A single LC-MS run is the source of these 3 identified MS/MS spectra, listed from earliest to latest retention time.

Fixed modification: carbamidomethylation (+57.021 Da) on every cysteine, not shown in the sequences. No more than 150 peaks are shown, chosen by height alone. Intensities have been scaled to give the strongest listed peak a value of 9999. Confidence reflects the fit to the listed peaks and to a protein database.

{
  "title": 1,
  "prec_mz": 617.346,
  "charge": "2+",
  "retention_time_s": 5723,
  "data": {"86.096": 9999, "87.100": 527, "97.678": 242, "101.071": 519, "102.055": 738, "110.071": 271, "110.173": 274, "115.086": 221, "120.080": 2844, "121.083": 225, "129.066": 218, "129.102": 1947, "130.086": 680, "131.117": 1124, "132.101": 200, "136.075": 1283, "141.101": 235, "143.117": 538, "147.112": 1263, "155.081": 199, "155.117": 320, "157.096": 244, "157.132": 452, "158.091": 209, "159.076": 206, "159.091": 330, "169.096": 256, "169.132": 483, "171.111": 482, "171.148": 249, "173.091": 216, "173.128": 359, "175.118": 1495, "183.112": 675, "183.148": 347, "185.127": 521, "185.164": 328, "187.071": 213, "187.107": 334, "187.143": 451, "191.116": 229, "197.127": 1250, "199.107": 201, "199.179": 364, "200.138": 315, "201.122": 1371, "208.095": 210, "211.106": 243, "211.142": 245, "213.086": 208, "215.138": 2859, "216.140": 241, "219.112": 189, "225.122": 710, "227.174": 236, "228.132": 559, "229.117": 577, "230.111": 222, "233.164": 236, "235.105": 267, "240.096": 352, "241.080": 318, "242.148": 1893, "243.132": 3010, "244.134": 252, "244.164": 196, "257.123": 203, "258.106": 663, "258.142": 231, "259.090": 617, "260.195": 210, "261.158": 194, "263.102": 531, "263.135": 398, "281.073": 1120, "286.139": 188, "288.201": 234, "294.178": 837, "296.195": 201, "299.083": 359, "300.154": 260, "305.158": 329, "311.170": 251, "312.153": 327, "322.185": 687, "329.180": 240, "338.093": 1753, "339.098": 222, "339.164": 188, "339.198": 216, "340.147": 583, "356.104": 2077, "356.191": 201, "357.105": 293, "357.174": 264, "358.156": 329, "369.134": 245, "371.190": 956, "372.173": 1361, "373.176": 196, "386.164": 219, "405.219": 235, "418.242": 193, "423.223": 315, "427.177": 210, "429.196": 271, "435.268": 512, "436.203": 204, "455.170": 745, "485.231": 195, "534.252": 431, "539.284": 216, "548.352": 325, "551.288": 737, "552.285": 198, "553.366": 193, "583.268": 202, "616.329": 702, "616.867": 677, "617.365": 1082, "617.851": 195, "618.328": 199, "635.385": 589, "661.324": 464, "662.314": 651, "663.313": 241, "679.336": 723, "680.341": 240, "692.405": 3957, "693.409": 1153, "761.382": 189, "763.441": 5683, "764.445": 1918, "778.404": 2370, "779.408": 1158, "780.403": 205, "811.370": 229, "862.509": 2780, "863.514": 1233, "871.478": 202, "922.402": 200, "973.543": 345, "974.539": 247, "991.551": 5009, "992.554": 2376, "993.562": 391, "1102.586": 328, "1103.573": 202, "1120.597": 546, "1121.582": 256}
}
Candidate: IQ[Deamidated]EVAGSLIFR (firm)
Mods: deamidation on Q2 | Intensity explained: 59% | Backbone bonds with an ion: 10 of 10 | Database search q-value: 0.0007 | Protein's organism: Homo sapiens
Ions assigned: y1 at 175.118 | y2 at 322.185 | y3 at 435.268 | y4 at 548.352 | y5 at 635.385 | y6 at 692.405 | y7 at 763.441 | y8 at 862.509 | y9 at 991.551 | y10 at 1120.597 | b2 at 243.132 | b3 at 372.173 | y1-NH3 at 158.091 | y2-NH3 at 305.158 | y3-NH3 at 418.242 | y9-H2O at 973.543 | y10-H2O at 1102.586 | y10-NH3 at 1103.573 | b2-H2O at 225.122 | a2 at 215.138 | internal AG-CO at 101.071 | internal AG at 129.066 | internal VA-CO at 143.117 | internal VA at 171.111 | internal SL-CO at 173.128 | internal SL-H2O at 183.112 | internal LI-CO at 199.179 | internal SL at 201.122 | internal EV-H2O at 211.106 | internal LI at 227.174 | internal VAG at 228.132 | internal EV at 229.117 | internal IF-CO at 233.164 | internal Q[Deamidated]E-H2O at 241.080 | internal GSL at 258.142 | internal Q[Deamidated]E at 259.090 | internal IF at 261.158 | internal EVA at 300.154 | internal AGSL at 329.180 | internal Q[Deamidated]EV-H2O at 340.147 | internal EVAG at 357.174 | internal Q[Deamidated]EV at 358.156 | internal Q[Deamidated]EVA at 429.196 | imm(L/I) at 86.096 | imm(E) at 102.055 | imm(F) at 120.080 | imm(L/I) iso1 at 87.100 | imm(F) iso1 at 121.083 | a2 iso1 at 216.140 | b2 iso1 at 244.134 | b3 iso1 at 373.176 | y6 iso1 at 693.409 | y7 iso1 at 764.445 | y8 iso1 at 863.514 | y9-H2O iso1 at 974.539 | y9 iso1 at 992.554 | y9 iso2 at 993.562

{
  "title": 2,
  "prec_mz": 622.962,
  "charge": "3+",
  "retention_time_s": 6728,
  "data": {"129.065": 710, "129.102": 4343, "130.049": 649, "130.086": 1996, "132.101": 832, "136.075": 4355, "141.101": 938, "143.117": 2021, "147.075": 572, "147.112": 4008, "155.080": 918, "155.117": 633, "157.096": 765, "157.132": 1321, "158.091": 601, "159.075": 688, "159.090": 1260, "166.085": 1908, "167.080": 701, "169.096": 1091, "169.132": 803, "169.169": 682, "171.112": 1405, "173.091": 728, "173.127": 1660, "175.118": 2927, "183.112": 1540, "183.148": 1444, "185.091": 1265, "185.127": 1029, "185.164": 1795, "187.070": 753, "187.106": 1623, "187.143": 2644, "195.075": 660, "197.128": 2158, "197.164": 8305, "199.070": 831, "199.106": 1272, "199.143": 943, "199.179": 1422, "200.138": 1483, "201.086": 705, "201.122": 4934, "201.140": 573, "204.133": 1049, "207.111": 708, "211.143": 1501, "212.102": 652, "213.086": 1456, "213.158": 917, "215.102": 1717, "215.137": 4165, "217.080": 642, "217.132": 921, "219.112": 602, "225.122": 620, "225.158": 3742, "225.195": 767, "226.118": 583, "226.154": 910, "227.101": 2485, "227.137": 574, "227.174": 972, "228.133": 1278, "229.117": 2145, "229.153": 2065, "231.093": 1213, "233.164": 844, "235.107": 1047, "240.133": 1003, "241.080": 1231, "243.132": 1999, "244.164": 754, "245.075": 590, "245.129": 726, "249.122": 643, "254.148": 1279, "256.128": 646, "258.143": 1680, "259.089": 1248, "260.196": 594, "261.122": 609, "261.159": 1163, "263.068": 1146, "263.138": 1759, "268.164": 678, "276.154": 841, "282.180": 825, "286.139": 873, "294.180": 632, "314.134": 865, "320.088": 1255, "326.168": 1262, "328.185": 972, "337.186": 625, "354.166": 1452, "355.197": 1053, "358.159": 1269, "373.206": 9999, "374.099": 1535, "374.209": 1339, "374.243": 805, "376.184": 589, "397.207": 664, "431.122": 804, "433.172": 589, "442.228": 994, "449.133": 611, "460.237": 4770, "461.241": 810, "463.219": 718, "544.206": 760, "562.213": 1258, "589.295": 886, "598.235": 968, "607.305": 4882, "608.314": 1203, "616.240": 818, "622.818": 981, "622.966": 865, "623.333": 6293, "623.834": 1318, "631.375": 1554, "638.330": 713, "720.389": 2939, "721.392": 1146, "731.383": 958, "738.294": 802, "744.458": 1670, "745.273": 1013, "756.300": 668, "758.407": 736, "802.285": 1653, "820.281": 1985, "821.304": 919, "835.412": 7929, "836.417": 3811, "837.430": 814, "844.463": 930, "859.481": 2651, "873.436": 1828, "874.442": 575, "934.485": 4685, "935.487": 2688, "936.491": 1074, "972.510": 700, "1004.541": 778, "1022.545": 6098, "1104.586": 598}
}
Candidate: EQ[Deamidated]LQ[Deamidated]DM[Oxidation]GLVDLFSPEK (firm)
Mods: deamidation on Q2, deamidation on Q4 and oxidation on M6 | Intensity explained: 35% | Backbone bonds with an ion: 11 of 15 | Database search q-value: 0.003 | Protein's organism: Homo sapiens
Ions assigned: y1 at 147.112 | y2 at 276.154 | y3 at 373.206 | y3++ at 187.106 | y4 at 460.237 | y5 at 607.305 | y6 at 720.389 | y7 at 835.412 | y8 at 934.485 | y10 at 1104.586 | b2 at 259.089 | b5 at 616.240 | y1-H2O at 129.102 | y1-NH3 at 130.086 | y2-H2O at 258.143 | y3-H2O at 355.197 | y4-H2O at 442.228 | y5-H2O at 589.295 | b2-H2O at 241.080 | b3-H2O at 354.166 | b5-H2O at 598.235 | b6-H2O at 745.273 | b7-CH4SO at 756.300 | b7-H2O at 802.285 | a2 at 231.093 | internal SPE at 314.134 | internal DM[Oxidation]G at 320.088 | internal LVD at 328.185 | internal LQ[Deamidated]D at 358.159 | internal DLF at 376.184 | internal DM[Oxidation]GL at 433.172 | internal Q[Deamidated]DM[Oxidation]G at 449.133 | internal DLFS at 463.219 | y3 iso1 at 374.209 | y4 iso1 at 461.241 | y5 iso1 at 608.314 | y6 iso1 at 721.392 | y7 iso1 at 836.417 | y8 iso1 at 935.487 | y8 iso2 at 936.491

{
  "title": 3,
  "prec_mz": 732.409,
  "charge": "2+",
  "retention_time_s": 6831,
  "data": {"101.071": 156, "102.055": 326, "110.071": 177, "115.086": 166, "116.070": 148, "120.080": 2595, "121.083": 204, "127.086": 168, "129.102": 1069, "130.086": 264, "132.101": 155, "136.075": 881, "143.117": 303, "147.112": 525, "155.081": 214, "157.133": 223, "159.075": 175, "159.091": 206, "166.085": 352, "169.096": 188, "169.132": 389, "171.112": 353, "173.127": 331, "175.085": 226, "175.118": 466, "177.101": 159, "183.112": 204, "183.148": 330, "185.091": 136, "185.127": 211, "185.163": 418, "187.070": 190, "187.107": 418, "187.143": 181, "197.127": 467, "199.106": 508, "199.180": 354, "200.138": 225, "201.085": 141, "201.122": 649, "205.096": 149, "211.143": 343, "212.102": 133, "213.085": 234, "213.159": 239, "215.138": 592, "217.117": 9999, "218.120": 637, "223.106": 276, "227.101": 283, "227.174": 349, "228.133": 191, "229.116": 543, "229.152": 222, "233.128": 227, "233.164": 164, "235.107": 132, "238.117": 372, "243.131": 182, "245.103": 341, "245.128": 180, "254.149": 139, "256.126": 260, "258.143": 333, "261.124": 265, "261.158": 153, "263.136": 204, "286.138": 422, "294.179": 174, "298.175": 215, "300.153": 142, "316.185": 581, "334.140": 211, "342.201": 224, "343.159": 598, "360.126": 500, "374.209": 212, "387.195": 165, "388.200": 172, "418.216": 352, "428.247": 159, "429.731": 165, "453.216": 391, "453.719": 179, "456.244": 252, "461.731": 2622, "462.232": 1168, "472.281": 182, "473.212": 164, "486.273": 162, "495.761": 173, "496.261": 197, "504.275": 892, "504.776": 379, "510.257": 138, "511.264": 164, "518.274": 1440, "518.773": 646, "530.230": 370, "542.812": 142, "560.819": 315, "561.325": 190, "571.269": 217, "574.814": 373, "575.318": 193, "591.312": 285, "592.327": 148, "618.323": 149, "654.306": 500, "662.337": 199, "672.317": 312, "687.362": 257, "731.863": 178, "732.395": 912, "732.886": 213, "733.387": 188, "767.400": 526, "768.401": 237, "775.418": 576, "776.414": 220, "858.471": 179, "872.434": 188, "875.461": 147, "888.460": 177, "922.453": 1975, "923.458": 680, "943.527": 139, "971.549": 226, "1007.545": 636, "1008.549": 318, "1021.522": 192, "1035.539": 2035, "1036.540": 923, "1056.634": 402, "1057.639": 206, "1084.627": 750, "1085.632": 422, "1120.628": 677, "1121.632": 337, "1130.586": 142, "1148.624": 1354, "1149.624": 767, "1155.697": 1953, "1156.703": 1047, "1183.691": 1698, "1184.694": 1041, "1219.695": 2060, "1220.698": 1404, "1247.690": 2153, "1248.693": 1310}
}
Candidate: FNRPFLM[Oxidation]IIVPT (firm)
Mods: oxidation on M7 | Intensity explained: 61% | Backbone bonds with an ion: 7 of 11 | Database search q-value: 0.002 | Protein's organism: Homo sapiens
Ions assigned: y2 at 217.117 | y3 at 316.185 | b3 at 418.216 | b5 at 662.337 | b6 at 775.418 | b7 at 922.453 | b7++ at 461.731 | b8 at 1035.539 | b8++ at 518.274 | b9 at 1148.624 | b9++ at 574.814 | b10 at 1247.690 | y1-H2O at 102.055 | y2-H2O at 199.106 | y3-H2O at 298.175 | b7-NH3++ at 453.216 | b9-CH4SO at 1084.627 | b10-CH4SO at 1183.691 | a8 at 1007.545 | a9 at 1120.628 | a10 at 1219.695 | internal VP-CO at 169.132 | internal IV-CO at 185.163 | internal VP at 197.127 | internal II-CO at 199.180 | internal IV at 213.159 | internal II at 227.174 | internal LM[Oxidation]-CO at 233.128 | internal FL-CO at 233.164 | internal PF at 245.128 | internal LM[Oxidation] at 261.124 | internal FL at 261.158 | internal LM[Oxidation]I at 374.209 | imm(F) at 120.080 | imm(F) iso1 at 121.083 | y2 iso1 at 218.120 | b7-NH3++ iso1 at 453.719 | b7++ iso1 at 462.232 | b8++ iso1 at 518.773 | b9++ iso1 at 575.318 | b7 iso1 at 923.458 | a8 iso1 at 1008.549 | b8 iso1 at 1036.540 | b9-CH4SO iso1 at 1085.632 | a9 iso1 at 1121.632 | b9 iso1 at 1149.624 | b10-CH4SO iso1 at 1184.694 | a10 iso1 at 1220.698 | b10 iso1 at 1248.693

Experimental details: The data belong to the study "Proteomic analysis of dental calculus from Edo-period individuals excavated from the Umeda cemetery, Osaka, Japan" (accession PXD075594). Species of origin: Homo sapiens. Palaeoproteomic analysis of dental calculus from premodern commoners buried in an urban cemetery, used to identify dietary proteins and assess the accessibility of food items. Calculus from each individual was extracted separately, and EDTA and pellet fractions were analysed by LC-MS/MS alongside bone collagen stable isotope analysis. Calculus (<10 mg) decalcified with EDTA (Tryps-IN protocol); EDTA supernatant and washed pellet fractions digested with trypsin and Lys-C, C18 StageTip cleanup; LC-MS/MS on Orbitrap Q Exactive Plus. The peptides come from proteins digested with trypsin. The instrument was Q Exactive Plus, and the fragmentation method was HCD.